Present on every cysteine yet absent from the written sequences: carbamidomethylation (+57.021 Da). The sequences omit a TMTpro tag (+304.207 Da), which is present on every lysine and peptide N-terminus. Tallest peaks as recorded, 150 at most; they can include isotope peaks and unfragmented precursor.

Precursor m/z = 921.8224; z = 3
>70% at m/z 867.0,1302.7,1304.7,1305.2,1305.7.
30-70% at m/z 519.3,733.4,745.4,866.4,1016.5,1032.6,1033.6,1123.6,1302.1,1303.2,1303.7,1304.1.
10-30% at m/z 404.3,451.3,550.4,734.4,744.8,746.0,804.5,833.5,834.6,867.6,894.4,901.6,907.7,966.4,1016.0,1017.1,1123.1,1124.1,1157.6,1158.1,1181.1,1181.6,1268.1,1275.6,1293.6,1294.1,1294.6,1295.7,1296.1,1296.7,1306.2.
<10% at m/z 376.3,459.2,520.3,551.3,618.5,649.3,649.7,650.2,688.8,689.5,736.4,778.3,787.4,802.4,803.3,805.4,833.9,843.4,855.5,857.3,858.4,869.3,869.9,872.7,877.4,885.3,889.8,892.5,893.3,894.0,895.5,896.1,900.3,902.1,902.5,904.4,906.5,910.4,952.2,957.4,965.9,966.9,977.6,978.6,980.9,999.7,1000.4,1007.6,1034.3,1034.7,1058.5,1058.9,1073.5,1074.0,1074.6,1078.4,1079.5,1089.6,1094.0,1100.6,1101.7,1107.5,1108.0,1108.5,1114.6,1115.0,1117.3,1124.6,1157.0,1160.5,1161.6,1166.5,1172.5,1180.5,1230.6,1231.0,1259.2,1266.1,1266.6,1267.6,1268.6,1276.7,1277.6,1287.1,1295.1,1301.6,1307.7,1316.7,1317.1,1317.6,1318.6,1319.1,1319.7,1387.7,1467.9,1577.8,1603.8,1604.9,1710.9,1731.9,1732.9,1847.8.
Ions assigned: no ion series assigned
Best candidate: no peptide assigned

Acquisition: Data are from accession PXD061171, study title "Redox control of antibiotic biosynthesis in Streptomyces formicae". This sample is of Streptomyces formicae origin. Digest: trypsin. The measurements used Orbitrap Eclipse as the mass spectrometer and CID for fragmentation. The fragment scans are low resolution (about ±0.5 m/z).